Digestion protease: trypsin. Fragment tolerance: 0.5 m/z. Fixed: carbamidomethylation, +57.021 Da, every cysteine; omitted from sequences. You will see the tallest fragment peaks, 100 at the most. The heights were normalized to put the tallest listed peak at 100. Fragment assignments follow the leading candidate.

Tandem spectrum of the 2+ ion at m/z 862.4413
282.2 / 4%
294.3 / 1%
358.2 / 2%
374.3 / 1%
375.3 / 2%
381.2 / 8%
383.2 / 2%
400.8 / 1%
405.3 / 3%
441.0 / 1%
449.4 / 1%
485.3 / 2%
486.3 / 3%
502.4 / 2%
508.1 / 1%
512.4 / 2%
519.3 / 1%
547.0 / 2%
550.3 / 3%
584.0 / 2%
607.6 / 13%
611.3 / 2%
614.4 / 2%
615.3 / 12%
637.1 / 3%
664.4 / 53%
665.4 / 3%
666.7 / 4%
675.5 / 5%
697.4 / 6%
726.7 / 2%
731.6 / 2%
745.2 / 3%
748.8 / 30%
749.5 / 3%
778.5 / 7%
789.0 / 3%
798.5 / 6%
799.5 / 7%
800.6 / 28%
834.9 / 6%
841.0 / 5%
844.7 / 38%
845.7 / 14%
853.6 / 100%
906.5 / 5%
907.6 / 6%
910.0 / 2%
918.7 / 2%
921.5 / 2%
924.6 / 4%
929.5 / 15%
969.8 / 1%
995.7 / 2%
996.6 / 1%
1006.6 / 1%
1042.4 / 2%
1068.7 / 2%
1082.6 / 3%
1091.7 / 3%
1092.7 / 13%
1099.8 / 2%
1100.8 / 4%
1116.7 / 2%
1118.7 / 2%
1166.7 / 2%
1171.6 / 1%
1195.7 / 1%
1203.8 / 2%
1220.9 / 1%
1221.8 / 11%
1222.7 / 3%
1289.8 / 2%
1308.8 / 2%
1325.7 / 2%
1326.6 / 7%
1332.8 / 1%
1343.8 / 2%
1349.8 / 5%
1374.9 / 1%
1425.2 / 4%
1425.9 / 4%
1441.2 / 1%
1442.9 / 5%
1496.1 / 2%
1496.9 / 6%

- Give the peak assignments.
  282.2: y2 +PR(+10.01) | 381.2: y3 +V | 607.6: y5 +PE | 664.4: y6 +G | 800.6: y7 +K(+8.01) | 929.5: y8 +E | 1092.7: y9 +Y | 547.0: y9++ | 1221.8: y10 +E | 611.3: y10++ | 1349.8: y11 +Q | 675.5: y11++ | 1496.9: y12 +F | 748.8: y12++ | 798.5: y13++ +V | 924.6: b7 | 1442.9: b12 | 486.3: b4-NH3 | 614.4: b5-H2O | 615.3: b5-NH3 | 778.5: b6-NH3 | 906.5: b7-H2O | 907.6: b7-NH3 | 1100.8: b9-NH3 | 1425.9: b12-NH3 | 853.6: p-H2O++ | 665.4: y6 iso1 | 1222.7: y10 iso1

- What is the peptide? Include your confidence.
  #1 QVFQEYEK(+8.01)GPEVPR(+10.01) [99%]